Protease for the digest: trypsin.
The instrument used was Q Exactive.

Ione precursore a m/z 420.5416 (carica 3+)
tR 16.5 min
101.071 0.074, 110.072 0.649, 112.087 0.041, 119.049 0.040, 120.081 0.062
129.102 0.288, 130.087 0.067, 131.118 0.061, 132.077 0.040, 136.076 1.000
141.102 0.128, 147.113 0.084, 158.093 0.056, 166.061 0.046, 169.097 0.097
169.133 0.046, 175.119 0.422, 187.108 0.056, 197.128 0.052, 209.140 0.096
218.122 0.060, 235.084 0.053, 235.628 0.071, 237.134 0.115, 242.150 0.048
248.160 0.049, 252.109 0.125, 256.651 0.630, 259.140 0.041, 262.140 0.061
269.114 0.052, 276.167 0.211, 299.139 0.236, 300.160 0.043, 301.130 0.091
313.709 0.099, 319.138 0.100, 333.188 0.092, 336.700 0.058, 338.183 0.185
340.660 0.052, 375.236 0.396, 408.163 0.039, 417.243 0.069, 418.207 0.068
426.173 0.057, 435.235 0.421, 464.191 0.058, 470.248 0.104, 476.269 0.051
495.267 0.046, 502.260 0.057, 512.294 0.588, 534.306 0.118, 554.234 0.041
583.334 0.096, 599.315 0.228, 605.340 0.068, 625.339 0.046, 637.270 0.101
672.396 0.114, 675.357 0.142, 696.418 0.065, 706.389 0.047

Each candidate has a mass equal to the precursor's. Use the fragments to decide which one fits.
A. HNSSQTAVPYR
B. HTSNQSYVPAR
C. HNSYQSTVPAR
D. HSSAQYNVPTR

Result: A, HNSSQTAVPYR. Match counts for b and y ions: 10 for A, 2 for B, 2 for C and 2 for D.

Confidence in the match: very high, 99%
Annotation: 101.07 = imm(Q) | 110.07 = imm(H) | 112.09 = imm(R-NH3) | 136.08 = imm(Y) | 158.09 = y1-NH3+ | 169.13 = internal-VP-CO | 175.12 = y1+ | 197.13 = internal-VP | 218.12 = y3++ | 235.08 = b2-NH3+ | 252.11 = b2+ | 259.14 = y4-NH3++ | 319.14 = b6-H2O++ | 338.18 = y2+ | 408.16 = b4-H2O+ | 418.21 = y3-NH3+ | 426.17 = b4+ | 435.24 = y3+ | 534.31 = y4+ | 554.23 = b5+ | 605.34 = y5+ | 637.27 = b6-H2O+ | 706.39 = y6+
Probably mixed in: NQADHLIHGTR (3+, m/z 421.22): 276.17 = y2+ | 333.19 = y3+ | 470.25 = y4+ | 583.33 = y5+ | 696.42 = y6+